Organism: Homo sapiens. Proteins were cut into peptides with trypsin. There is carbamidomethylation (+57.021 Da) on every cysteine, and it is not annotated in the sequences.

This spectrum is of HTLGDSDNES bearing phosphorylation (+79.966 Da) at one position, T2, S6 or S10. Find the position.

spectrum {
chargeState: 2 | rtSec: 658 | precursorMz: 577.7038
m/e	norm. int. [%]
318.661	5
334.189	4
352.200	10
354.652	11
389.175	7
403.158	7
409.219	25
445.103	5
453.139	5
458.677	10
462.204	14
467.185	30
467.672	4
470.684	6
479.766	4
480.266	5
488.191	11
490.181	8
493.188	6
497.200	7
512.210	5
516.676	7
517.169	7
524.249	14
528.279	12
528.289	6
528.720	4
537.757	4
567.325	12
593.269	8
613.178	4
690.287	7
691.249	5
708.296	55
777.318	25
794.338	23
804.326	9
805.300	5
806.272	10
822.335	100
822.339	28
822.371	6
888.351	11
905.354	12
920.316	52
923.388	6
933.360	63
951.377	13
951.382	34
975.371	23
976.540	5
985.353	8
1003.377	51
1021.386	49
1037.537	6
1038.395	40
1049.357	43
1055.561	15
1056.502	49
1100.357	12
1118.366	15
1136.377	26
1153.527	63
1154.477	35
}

The location is S6: HTLGDS(ph)DNES. Modification at S6 explains b3 at 352.200, b4 at 409.219 and b5 at 524.249; modification at T2 does not. Ion(s) b7 at 806.272, b8 at 920.316 and b9 at 1049.357: match for S6, no match for S10.

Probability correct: 99%
Peak labels: 334.189: b3-H2O, 352.200: b3, 354.652: b7-H3PO4++, 409.219: b4, 453.139: internal LGDS(ph), 516.676: b9-NH3++, 524.249: b5, 528.720: precursor-H3PO4++, 593.269: b6-H3PO4, 691.249: b6, 708.296: b7-H3PO4, 806.272: b7, 822.339: b8-H3PO4, 920.316: b8, 951.382: b9-H3PO4, 1049.357: b9